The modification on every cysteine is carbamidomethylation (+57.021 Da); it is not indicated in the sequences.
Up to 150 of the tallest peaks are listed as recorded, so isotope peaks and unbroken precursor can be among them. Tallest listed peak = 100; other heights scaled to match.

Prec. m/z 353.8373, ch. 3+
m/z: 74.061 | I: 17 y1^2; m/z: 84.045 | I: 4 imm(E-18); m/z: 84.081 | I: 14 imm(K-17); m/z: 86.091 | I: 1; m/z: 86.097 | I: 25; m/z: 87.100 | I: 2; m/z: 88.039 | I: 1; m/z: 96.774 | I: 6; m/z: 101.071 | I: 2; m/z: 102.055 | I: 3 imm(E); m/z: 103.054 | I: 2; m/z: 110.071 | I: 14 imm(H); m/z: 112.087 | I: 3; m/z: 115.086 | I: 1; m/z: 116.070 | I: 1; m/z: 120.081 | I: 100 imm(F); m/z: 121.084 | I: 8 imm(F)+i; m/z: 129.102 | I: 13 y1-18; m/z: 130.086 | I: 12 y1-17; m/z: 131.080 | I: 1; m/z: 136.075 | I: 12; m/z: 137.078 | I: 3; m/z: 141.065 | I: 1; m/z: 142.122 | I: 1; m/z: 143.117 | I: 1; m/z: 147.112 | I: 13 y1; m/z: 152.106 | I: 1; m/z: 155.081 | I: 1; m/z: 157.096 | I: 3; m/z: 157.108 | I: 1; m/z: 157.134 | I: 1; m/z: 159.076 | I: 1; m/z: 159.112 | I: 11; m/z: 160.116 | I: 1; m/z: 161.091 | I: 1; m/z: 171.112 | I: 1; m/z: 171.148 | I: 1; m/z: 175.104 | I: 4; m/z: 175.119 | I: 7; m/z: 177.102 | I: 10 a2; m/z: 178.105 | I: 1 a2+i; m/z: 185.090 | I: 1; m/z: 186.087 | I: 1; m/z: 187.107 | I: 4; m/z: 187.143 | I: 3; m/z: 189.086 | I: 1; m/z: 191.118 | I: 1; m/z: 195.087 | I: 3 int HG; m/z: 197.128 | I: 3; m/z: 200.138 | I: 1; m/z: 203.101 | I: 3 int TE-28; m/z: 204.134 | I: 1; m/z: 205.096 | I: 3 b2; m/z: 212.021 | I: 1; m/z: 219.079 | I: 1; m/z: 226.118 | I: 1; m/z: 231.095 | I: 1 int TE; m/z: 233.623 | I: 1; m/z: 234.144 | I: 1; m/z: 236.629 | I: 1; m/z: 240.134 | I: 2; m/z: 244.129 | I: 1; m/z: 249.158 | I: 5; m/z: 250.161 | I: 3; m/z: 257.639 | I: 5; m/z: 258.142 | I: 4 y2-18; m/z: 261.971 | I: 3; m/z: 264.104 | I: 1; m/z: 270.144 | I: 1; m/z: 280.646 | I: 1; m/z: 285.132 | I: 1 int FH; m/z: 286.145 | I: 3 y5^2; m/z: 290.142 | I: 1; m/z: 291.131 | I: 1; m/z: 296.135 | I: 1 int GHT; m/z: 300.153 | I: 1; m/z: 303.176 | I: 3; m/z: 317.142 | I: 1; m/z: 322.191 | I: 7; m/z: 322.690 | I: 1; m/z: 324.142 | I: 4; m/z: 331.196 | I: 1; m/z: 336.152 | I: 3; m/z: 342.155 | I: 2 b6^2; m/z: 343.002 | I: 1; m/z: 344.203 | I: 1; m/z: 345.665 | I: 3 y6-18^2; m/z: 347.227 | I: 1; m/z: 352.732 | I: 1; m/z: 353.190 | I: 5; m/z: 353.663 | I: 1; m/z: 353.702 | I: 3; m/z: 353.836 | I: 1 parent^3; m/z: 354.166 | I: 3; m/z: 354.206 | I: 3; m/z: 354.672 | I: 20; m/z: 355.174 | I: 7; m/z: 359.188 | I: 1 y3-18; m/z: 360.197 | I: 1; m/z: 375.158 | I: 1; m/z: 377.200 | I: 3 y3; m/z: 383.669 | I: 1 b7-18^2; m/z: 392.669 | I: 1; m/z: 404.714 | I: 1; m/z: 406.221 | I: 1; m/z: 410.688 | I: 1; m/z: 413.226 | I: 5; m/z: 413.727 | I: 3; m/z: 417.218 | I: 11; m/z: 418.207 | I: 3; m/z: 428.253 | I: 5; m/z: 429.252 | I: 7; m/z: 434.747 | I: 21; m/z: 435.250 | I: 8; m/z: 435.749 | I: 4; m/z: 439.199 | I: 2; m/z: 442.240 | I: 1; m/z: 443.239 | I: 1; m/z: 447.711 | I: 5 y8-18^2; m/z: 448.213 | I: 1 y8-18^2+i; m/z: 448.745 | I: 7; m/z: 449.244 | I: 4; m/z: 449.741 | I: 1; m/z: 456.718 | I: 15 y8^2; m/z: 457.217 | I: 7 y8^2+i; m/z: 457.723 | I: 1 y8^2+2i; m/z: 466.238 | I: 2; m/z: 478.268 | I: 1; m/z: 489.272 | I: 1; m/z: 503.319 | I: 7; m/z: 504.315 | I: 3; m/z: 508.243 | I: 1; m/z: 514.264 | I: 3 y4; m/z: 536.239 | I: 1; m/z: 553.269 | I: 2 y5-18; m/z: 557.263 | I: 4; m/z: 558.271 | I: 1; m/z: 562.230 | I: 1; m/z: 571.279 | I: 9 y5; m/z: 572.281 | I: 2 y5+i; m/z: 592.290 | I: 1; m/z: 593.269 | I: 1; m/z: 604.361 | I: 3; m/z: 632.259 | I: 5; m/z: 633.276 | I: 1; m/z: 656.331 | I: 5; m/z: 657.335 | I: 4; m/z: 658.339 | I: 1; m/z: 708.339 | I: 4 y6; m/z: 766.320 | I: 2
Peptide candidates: {"FGFHGHTEK": "99%"}
Chemical formula: C49H66N14O13
Calculated mass: 1058.4934 Da
Error: -3.1 ppm
Bond coverage: 7 of 8
Order taken from the database: T7-E8

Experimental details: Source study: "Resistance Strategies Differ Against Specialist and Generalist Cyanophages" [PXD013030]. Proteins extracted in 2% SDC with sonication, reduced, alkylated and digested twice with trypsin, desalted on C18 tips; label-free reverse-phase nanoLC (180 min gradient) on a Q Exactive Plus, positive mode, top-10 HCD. Sample details: organism: Synechococcus; treatment: cyanophage infection. Proteolysis was carried out with trypsin. Spectra were acquired by HCD fragmentation.